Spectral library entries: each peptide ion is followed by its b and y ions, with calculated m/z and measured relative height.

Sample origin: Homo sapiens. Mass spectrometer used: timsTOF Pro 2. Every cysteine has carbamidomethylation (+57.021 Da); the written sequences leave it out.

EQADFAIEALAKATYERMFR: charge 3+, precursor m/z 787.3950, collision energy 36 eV
258.108 100 b2+
537.263 61 y8++
693.372 14 y11++
793.411 39 y13++
849.953 40 y14++
885.472 58 y15++
959.006 70 y16++
1016.520 65 y17++
1052.038 31 y18++
1073.520 46 y8+
1201.615 14 y9+

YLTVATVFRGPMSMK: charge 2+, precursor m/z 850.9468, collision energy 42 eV
278.153 19 y2+
365.185 77 y3+
378.202 100 b3+
477.271 60 b4+
548.308 77 b5+
593.279 23 y5+
650.300 85 y6+
806.401 19 y7+
953.470 77 y8+
1051.594 19 b9+
1153.586 65 y10+
1224.623 85 y11+
1323.691 73 y12+
1336.708 42 b12+
1424.739 19 y13+
1554.781 19 b14+

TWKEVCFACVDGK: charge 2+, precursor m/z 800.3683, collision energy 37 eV
288.134 95 b2+
319.161 42 y3+
416.229 10 b3+
418.230 10 y4+
545.272 100 b4+
578.260 33 y5+
644.340 11 b5+
649.297 40 y6+
796.366 25 y7+
951.439 26 b7+
956.396 11 y8+
1022.476 23 b8+
1055.465 10 y9+
1182.507 12 b9+
1184.507 32 y10+
1281.575 24 b10+
1312.602 35 y11+
1396.602 11 b11+

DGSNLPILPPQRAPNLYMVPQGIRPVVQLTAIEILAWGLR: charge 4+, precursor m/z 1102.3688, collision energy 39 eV
487.215 88 b5+
531.304 41 y4+
697.352 17 b7+
810.436 41 b8+
842.462 100 b16++
957.552 17 y8+
989.514 90 b18++
1039.049 86 b19++

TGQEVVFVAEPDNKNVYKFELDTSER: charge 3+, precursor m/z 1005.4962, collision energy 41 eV
416.178 18 b4+
492.241 97 y4+
515.246 42 b5+
562.783 72 y9++
614.314 40 b6+
644.314 92 y10++
750.870 42 y12++
761.383 67 b7+
814.899 83 b15++
849.395 33 y7+
871.939 100 y14++
977.979 43 y16++
996.463 20 y8+
1042.500 82 y17++
1060.531 67 b10+
1078.019 35 y18++
1124.558 37 y9+
1127.553 37 y19++
1148.068 53 b20++
1201.087 88 y20++
1250.621 73 y21++
1287.622 33 y10+
1300.156 17 y22++
1364.677 77 y23++
1428.706 48 y24++

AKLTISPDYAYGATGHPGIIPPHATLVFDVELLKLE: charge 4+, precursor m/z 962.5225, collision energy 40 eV
261.145 60 y2+
313.223 15 b3+
389.239 75 y3+
414.271 23 b4+
502.324 10 y4+
527.355 38 b5+
530.787 23 b10++
614.387 36 b6+
615.408 38 y5+
744.450 20 y6+
813.959 64 y14++
823.912 100 b16++
826.467 10 b8+
958.546 49 y8+
967.554 40 y17++
989.530 10 b9+
1014.033 21 b20++
1052.606 33 y19++
1101.133 46 y20++
1105.614 28 y9+
1179.616 87 b23++
1198.173 33 y22++
1204.682 40 y10+
1215.134 65 b24++
1223.631 11 b11+
1284.215 27 y24++
1312.726 26 y25++
1317.766 11 y11+
1418.814 10 y12+
1489.851 10 y13+
1509.758 47 b15+

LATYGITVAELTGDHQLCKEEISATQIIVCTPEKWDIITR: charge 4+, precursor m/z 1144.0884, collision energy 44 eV
506.261 15 b5+
619.345 100 b6+
819.461 15 b8+
1066.064 37 y18++
1222.112 60 b22++

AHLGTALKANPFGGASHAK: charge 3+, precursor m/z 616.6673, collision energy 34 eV
209.103 34 b2+
322.187 66 b3+
355.209 13 y3+
379.209 27 b4+
387.698 76 y8++
396.740 91 b8++
432.259 71 b9++
436.225 60 y9++
442.241 87 y4+
480.257 60 b5+
489.280 55 b10++
513.278 38 y5+
551.294 72 b6+
570.299 46 y6+
592.812 46 y12++
627.321 100 y7+
649.354 37 y13++
664.378 24 b7+
747.397 73 b16++
763.907 76 y16++
774.389 56 y8+
820.449 54 y17++
863.510 11 b9+
871.442 73 y9+
977.553 65 b10+
985.485 40 y10+
1056.522 49 y11+
1184.617 27 y12+
1297.701 24 y13+
1406.754 11 b15+

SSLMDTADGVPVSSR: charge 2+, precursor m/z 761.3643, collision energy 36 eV
262.151 26 y2+
288.155 31 b3+
349.183 46 y3+
419.196 8 b4+
448.251 8 y4+
534.223 7 b5+
545.304 100 y5+
635.271 29 b6+
644.373 41 y6+
701.394 71 y7+
706.308 25 b7+
816.421 32 y8+
821.335 34 b8+
887.458 49 y9+
977.424 40 b10+
988.506 16 y10+
1074.477 9 b11+
1103.533 49 y11+
1173.546 14 b12+
1234.573 29 y12+
1347.657 8 y13+

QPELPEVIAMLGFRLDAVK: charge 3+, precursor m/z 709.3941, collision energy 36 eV
317.218 29 y3+
432.245 27 y4+
453.264 23 y8++
509.806 42 y9++
545.329 28 y5+
610.845 100 y11++
667.387 11 y12++
694.341 48 b6+
716.921 30 y13++
781.442 10 y14++
793.409 41 b7+
829.969 88 y15++
848.499 29 y7+
886.511 41 y16++
905.520 53 y8+
951.032 35 y17++
1018.604 70 y9+
1149.645 23 y10+
1220.682 48 y11+
1221.655 34 b11+
1333.766 23 y12+
1561.877 10 y14+

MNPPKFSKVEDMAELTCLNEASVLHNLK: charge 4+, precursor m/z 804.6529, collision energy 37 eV
246.091 30 b2+
362.229 13 y6++
374.240 25 y3+
405.745 18 y7++
441.264 36 y8++
505.785 15 y9++
511.299 37 y4+
515.281 21 b9++
562.807 28 y10++
619.349 21 y11++
624.383 47 y5+
637.316 6 b11++
699.364 100 y12++
702.836 41 b12++
723.451 13 y6+
738.355 24 b13++
749.888 16 y13++
802.876 6 b14++
810.483 24 y7+
859.418 7 b15++
870.951 30 y15++
881.520 23 y8+
906.470 16 y16++
971.990 41 y17++
989.957 21 b17++
1010.563 47 y9+
1046.499 15 b18++
1094.025 16 y19++
1103.521 9 b19++
1124.606 38 y10+
1237.690 23 y11+
1247.077 15 b22++
1273.625 18 b11+
1397.721 7 y12+
1611.852 14 y14+

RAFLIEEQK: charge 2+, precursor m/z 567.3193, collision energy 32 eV
228.146 35 b2+
488.298 35 b4+
533.257 61 y4+
601.382 68 b5+
730.425 100 b6+
859.467 18 b7+
987.526 17 b8+

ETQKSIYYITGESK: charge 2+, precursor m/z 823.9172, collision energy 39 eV
234.145 20 y2+
420.209 53 y4+
487.251 41 b4+
521.257 86 y5+
574.283 57 b5+
634.341 51 y6+
687.367 84 b6+
797.404 90 y7+
960.467 45 y8+
1013.494 22 b8+
1160.583 100 y10+
1288.678 20 y11+
1413.690 82 b12+
1416.737 47 y12+

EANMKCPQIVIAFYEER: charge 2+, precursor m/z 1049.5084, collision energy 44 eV
304.162 100 y2+
315.130 89 b3+
446.170 37 b4+
574.265 17 b5+
734.296 42 b6+
743.336 35 y5+
1072.491 17 b9+
1364.721 69 y11+